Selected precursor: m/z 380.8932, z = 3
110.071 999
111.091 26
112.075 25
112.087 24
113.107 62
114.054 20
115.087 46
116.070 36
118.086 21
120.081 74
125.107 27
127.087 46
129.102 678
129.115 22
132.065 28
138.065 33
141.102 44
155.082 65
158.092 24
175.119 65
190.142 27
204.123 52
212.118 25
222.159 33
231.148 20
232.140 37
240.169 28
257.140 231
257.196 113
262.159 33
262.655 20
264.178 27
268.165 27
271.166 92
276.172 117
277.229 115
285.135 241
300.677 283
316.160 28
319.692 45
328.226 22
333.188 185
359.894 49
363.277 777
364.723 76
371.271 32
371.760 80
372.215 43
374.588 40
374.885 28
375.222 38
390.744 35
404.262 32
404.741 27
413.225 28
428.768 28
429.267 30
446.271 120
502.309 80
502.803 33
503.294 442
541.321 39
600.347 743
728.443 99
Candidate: HFKKPGLTGR
ID confidence: 99%
Also possible: nothing close
Mods: none | Protein: E3 ubiquitin-protein ligase UBR2 (UBR2, Q8IWV8) | Measured neutral mass: 1139.658 Da | Order not shown by the fragments: none
Explained peaks:
H immonium: 110.071
y6+: 600.347
y5+: 503.294
y6++: 300.677
b2+: 285.135
a2+: 257.140
y3+: 333.188
y4+: 446.271
int(FK): 276.172
int(KK): 257.196
y7+: 728.443
b4++: 271.166
y9++: 502.309
y7++: 364.723
F immonium: 120.081
int(PG): 155.082
y1+: 175.119
int(PG-CO): 127.087
b5++: 319.692
b4+: 541.321
parent-NH3+++: 375.222
y2+: 232.140
b4-H2O++: 262.159
int(FKK): 404.262
y8++ isotope: 429.267
y8++: 428.768
y3-NH3+: 316.160
parent-H2O+++: 374.885
b3+: 413.225
b7++: 404.741
int(PGL): 268.165
R-NH3 immonium: 112.087
y1-NH3+: 158.092
R immonium: 129.115
b4-NH3++: 262.655

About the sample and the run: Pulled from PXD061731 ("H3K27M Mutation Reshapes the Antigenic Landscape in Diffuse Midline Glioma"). The sample was taken from Homo sapiens. Conditions of this sample: strain: BT245; material: cells; genotype: H3K27M knockout (mutant H3F3A allele disrupted); health: diffuse midline glioma, H3K27-altered; treatment: untreated; medium: tumour stem medium; extract: HLA class I immunoprecipitation (W6/32). The peptides were measured without protease digestion. Measured on Orbitrap Exploris 480 (HCD).